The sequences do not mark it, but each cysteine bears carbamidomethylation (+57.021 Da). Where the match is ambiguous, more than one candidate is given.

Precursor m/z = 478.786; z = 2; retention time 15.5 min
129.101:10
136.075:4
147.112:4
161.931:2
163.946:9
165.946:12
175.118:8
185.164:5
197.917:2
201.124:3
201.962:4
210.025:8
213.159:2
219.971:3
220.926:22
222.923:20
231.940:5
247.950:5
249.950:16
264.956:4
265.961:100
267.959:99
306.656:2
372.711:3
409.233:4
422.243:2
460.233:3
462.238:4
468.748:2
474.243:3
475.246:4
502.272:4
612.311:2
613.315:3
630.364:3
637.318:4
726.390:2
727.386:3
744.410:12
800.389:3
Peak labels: 175.118 is y1 +R, 502.272 is y4 +NNV, 630.364 is y5 +K, 744.410 is y6 +N, 372.711 is y6^2, 422.243 is y7^2 +V, 213.159 is b2 +IV, 727.386 is y6-NH3, 185.164 is a2
Ranking: {"IVNKNNVR": "90%"}
PTMs: none | Molecular formula: C40H73N15O12 | Share of listed intensity explained: 10% | Bond coverage: 5 of 7 | Protein's organism: Homo sapiens | Order not fixed by the main ion series: N5-V7

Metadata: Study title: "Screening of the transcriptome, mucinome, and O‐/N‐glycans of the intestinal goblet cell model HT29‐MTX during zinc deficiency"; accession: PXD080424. The specimen is from Homo sapiens. Protease used: trypsin. For these measurements the instrument was Orbitrap Eclipse and fragmentation was done by HCD.